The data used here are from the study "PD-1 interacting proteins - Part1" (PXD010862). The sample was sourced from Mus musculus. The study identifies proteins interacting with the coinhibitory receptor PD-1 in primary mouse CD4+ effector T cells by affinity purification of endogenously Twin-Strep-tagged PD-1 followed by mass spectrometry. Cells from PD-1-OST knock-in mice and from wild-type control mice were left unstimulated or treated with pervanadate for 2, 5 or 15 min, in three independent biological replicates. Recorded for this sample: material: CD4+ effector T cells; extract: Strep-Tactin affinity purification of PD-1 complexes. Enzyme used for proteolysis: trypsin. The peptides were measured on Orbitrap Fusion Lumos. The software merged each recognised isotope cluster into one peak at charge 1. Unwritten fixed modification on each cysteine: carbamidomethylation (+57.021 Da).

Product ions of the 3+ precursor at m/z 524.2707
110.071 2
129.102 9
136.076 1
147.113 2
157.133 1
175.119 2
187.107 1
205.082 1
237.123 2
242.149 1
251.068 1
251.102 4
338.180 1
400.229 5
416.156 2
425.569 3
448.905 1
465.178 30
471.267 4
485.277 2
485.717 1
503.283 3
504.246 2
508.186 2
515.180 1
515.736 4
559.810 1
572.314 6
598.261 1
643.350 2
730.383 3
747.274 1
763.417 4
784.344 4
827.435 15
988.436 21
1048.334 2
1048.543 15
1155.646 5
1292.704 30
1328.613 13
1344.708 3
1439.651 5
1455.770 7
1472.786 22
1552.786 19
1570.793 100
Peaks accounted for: 175.119 is y1 +R, 400.229 is y3 +PQ, 471.267 is y4 +A, 572.314 is y5 +T, 643.350 is y6 +A, 730.383 is y7 +S, 827.435 is y8 +P, 1155.646 is y11 +SLK, 1292.704 is y12 +H, 1455.770 is y13 +Y, 416.156 is b3 +DYH, 598.261 is b5-H2O, 251.102 is a2, 1570.793 is precursor, 338.180 is int(HSL), 110.071 is H immonium, 136.076 is Y immonium
Sequence: DYHSLKPSATAPQR
Match confidence: very high
Modifications: none; Theoretical neutral mass: 1569.7900 Da; Mass error: +0.2 ppm; Backbone bonds with an ion: 10 of 13; From protein: Exportin-6 (Xpo6, Q924Z6); Taxon: Mus musculus; Residues the ladder does not order: S4-K6, P12-Q13